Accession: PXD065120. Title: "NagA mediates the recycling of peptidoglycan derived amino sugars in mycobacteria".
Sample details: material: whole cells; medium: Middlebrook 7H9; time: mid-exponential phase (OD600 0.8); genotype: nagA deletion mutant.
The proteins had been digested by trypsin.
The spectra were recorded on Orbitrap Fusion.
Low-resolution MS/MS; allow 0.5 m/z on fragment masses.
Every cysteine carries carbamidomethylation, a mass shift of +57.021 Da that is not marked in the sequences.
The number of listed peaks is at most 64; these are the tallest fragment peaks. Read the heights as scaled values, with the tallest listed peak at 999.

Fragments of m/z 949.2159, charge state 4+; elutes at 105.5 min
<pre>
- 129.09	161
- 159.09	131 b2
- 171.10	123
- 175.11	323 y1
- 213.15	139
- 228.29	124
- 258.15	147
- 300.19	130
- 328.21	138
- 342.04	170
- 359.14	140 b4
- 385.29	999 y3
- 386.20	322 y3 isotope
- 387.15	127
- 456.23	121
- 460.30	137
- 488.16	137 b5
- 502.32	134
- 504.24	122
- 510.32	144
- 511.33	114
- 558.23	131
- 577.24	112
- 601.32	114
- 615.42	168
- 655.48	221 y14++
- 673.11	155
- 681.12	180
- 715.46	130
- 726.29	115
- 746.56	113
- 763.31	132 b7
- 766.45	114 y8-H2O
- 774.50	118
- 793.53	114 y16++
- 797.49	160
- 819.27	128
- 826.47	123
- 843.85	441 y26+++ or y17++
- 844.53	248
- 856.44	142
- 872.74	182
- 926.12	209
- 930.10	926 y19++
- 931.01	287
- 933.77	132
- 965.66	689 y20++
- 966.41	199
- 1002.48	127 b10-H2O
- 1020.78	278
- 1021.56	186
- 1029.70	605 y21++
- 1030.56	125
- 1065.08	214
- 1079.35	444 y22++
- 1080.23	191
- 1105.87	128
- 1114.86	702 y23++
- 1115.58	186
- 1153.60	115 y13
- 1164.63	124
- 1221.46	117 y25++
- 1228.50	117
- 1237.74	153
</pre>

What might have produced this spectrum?
GTAEEQFLGSVFSNVAVQAGDTFERPSAGGGGLGDPLR - very high